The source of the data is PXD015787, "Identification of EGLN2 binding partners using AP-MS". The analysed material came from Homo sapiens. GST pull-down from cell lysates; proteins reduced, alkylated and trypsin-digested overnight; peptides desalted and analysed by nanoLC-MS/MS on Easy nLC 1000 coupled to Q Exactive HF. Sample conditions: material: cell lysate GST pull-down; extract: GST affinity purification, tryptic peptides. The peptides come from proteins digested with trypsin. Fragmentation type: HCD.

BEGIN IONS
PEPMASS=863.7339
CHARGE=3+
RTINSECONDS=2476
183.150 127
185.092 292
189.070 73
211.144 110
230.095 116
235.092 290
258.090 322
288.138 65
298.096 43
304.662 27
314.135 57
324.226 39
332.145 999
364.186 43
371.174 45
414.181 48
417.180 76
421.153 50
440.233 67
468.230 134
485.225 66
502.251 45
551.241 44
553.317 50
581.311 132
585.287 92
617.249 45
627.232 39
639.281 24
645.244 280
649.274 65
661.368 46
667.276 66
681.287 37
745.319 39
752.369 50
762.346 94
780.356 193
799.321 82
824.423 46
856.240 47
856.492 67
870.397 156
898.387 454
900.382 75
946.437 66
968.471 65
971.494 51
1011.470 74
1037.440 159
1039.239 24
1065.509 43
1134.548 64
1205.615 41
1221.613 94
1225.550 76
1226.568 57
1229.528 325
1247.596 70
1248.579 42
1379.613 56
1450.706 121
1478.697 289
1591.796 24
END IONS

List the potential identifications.
MGVESYLPC[Carbamidomethyl]PLLPSYHC[Carbamidomethyl]PGVPSE [99%]

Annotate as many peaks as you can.
y2+ 235.092
y3+ 332.145
y6+ 585.287
y7+ 745.319
y11+ 1229.528
b2+ 189.070
b3+ 288.138
b4+ 417.180
b6+ 667.276
b7+ 780.356
b9+ 1037.440
y3-H2O+ 314.135
b7-H2O+ 762.346
a6+ 639.281
a7+ 752.369
int. PLL 324.226
int. SYL 364.186
int. LPC[Carbamidomethyl] 371.174
int. C[Carbamidomethyl]PGV 414.181
int. LPC[Carbamidomethyl]P 468.230
int. PC[Carbamidomethyl]PLL 581.311
int. PSYHC[Carbamidomethyl] 645.244